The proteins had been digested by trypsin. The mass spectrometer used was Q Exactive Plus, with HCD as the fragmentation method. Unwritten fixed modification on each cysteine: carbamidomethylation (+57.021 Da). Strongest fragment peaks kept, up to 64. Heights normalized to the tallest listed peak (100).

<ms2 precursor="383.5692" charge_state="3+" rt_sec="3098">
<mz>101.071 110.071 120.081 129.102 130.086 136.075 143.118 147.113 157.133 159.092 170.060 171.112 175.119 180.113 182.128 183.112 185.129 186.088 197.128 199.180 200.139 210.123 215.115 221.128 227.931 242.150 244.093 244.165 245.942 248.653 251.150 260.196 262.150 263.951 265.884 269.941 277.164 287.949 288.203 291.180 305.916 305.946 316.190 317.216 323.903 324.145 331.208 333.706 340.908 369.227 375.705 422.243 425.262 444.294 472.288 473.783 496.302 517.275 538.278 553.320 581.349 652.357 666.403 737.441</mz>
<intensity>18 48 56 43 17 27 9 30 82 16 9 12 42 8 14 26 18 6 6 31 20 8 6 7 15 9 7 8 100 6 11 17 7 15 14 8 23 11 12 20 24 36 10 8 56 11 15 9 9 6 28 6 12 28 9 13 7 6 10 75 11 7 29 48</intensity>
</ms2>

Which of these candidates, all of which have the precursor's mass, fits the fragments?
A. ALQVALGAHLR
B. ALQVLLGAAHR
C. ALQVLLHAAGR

Choice A, ALQVALGAHLR.

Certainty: 99%
Fragment annotation: 157.133 -> a2+, 553.320 -> y5+, 110.071 -> immonium H, 737.441 -> y7+, 175.119 -> y1+, 666.403 -> y6+, 277.164 -> y5++, 101.071 -> immonium Q, 185.129 -> b2+, 288.203 -> y2+, 425.262 -> y3+, 333.706 -> y6++, 242.150 -> ALG internal, 496.302 -> y4+, 369.227 -> y7++, 422.243 -> b9-H2O++, 248.653 -> y4++